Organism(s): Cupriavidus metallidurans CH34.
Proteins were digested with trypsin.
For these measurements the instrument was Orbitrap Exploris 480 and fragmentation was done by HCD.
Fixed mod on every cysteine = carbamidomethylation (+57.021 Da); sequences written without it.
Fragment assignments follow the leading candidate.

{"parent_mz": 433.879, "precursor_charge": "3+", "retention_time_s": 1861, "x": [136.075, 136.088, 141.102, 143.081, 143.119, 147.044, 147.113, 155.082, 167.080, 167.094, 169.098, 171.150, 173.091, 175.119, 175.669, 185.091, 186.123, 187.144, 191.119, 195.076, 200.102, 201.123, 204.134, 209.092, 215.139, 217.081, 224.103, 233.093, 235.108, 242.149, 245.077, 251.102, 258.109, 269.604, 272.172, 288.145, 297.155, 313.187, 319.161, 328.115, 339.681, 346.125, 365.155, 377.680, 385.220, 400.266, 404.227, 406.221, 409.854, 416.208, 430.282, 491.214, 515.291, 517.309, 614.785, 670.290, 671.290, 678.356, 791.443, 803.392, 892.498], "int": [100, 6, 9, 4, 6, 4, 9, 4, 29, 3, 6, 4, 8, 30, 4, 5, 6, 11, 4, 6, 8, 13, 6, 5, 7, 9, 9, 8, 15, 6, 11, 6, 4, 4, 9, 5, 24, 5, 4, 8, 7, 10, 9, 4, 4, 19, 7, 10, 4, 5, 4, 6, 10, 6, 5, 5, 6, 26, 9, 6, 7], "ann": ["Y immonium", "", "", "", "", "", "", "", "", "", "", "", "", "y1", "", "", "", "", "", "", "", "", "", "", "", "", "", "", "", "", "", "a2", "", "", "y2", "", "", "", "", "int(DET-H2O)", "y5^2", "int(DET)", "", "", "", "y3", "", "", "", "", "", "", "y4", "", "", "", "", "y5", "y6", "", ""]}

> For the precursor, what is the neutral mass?
1298.615 Da, from (m/z − 1.00728) × 3.

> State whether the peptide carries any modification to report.
No, none to report.

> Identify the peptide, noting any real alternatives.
{"YDETLYDKPR": 0.99}